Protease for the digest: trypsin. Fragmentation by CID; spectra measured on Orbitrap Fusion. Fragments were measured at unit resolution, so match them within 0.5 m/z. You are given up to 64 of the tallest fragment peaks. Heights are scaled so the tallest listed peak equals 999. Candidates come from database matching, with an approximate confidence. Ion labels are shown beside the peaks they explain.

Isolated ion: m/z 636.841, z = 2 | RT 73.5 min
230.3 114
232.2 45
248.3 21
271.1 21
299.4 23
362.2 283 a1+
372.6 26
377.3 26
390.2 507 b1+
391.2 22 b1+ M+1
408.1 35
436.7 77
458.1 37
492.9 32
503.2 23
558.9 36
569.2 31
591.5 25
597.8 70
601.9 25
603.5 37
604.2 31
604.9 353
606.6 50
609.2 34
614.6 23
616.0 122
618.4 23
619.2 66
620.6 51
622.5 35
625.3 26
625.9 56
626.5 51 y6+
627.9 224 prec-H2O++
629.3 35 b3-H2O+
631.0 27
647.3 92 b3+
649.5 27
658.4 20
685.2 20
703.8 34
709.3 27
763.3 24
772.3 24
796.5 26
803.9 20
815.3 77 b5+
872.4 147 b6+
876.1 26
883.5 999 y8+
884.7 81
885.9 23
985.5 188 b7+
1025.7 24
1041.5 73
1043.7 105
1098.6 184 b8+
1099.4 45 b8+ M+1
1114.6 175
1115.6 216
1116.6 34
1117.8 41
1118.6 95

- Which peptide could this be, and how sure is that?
  (+229.16)-C(+57.02)PC(+57.02)PAGLIR
Confidence in the match: 99%